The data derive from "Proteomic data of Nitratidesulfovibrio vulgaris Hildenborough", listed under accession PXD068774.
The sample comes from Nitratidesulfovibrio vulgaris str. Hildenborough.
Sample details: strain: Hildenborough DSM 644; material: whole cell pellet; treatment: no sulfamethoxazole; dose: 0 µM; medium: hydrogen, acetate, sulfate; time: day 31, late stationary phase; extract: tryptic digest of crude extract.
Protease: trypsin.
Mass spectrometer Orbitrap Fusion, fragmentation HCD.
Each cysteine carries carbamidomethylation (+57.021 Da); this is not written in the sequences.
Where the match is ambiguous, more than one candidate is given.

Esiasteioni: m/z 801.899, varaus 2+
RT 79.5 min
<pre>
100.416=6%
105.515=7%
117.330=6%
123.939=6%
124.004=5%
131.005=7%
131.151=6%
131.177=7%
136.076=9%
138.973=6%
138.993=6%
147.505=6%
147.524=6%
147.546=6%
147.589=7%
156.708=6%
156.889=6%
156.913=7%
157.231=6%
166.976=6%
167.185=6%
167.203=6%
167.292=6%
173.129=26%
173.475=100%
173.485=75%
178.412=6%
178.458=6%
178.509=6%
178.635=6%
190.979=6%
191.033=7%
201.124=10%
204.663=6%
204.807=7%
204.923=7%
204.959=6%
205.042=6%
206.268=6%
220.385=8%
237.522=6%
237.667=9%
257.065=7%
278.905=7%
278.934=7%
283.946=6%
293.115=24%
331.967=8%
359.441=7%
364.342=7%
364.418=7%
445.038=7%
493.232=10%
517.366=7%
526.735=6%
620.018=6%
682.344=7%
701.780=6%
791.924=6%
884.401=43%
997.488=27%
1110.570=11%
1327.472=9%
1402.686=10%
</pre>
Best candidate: TVYELISDGYDTVK
Reliability: 0.90
Mods: none
Theoretical neutral mass: 1601.7825 Da
Explained intensity: 22%
Bond coverage: 5 of 13
Protein match: Energy-dependent translational throttle protein EttA (ettA, Q728L7)
Location: 408-421
Organism: Nitratidesulfovibrio vulgaris
Precursor neutral mass: 1601.783 Da
Order not fixed by the main ion series: T1-V2, Y3-E4, S7-D8, G9-K14
Fragment ions: 136.076 -> immonium Y, 173.129 -> a2+, 201.124 -> b2+, 493.232 -> b4+, 682.344 -> y6+, 884.401 -> y8+, 997.488 -> y9+, 1110.570 -> y10+, 1402.686 -> y12+